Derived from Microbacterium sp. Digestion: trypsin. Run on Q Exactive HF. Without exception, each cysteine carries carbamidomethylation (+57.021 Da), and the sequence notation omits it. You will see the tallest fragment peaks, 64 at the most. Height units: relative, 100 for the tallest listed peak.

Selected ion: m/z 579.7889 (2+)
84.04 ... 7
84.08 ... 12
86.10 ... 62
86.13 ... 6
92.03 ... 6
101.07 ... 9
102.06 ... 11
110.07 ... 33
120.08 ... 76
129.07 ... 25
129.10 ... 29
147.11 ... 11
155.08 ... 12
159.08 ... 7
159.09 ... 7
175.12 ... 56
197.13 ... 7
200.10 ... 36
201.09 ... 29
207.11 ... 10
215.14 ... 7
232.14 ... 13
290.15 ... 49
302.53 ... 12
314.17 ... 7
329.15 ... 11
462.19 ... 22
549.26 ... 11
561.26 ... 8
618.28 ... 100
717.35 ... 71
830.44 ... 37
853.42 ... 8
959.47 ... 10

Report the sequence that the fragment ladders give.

Precursor m/z 579.7889, charge 2+, neutral mass 1157.563 Da.

y series, read from the C-terminus, starting from water plus a proton (19.018):
y1 175.12: +156.10 = R
y2 290.15: +115.03 = D
y4 462.19: +172.04 = maybe D + G; order not shown
y5 561.26: +99.07 = V
y6 618.28: +57.02 = G
y7 717.35: +99.07 = V
y8 830.44: +113.09 = L/I
y9 959.47: +129.03 = E
Intact peptide (MH+) less the final y ion: 199.10 = maybe A + Q; order not shown

The b series goes from the N-terminus, and its starting value is a proton (1.007):
b(n) 129.07: +128.06 = maybe Q, or A + G; order not shown
b(n) 200.10: +71.03 = A
b(n) 329.15: +129.05 = E

Combined: [128.06]AELVGV[172.04]DR. These steps give only the mass of each gap. I and L are not distinguished.

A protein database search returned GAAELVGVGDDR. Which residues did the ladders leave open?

- GA: calculated 128.059, observed 128.06
- GD: calculated 172.048, observed 172.04
Whole peptide: calculated 1157.568 Da, measured 1157.563.

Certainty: 0.99
Matched peaks:
175.12  y1
290.15  y2
462.19  y4
561.26  y5
618.28  y6
717.35  y7
830.44  y8
959.47  y9
129.07  b2
200.10  b3
329.15  b4
101.07  a2
201.09  int. AE
314.17  int. AEL
84.04  immonium E-H2O
86.10  immonium L/I
102.06  immonium E